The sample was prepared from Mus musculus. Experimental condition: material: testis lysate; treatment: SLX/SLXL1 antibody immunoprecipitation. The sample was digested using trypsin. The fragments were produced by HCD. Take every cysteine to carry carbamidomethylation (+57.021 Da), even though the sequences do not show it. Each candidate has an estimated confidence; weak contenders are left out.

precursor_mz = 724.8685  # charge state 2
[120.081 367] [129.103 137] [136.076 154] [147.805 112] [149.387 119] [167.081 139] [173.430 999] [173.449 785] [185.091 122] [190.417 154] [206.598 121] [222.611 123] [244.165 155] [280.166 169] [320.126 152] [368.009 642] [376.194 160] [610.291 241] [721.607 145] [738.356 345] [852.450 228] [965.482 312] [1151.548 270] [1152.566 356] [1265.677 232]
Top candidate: PSLWNLQAYSNR - 0.99
Modified residues: none
Molecular formula: C65H97N19O19
Theoretical neutral mass: 1447.7208 Da
Backbone bonds with an ion: 6 of 11
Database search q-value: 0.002
Protein: Testisin (Prss21, Q9JHJ7)
Location: 117-128
Species: Mus musculus
Observed mass: 1447.722 Da
Ions assigned: Imm-Y at 136.08, b2-H2O at 167.08, b2 at 185.09, b3-H2O at 280.17, y3 at 376.19, y5 at 610.29, y6 at 738.36, y8 at 965.48, y9 at 1151.55